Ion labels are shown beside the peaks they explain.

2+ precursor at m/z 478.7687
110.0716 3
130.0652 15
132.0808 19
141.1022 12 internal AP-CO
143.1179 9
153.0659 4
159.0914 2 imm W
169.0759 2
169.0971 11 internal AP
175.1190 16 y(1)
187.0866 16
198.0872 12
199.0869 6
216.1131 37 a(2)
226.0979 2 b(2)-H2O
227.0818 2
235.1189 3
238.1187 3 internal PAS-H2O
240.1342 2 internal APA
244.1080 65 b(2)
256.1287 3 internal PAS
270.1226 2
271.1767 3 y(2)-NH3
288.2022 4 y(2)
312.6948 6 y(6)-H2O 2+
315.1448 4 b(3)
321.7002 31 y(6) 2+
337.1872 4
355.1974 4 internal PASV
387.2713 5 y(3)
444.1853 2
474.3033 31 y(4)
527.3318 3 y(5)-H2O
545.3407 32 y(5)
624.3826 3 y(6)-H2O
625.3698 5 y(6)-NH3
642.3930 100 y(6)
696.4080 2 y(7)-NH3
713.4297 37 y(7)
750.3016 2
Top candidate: GWAPASVLR
Reliability: 99%
Formula: C44H69N13O11 | Theoretical neutral mass: 955.5240 Da | Precursor mass error: -1.2 ppm | Intensity explained: 81% | Bonds covered: 7 of 8 | Protein match: Ceramide transfer protein (CERT1, Q9Y5P4) | Observed mass: 955.523 Da

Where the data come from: The sample was taken from Homo sapiens. The fragmentation method was HCD.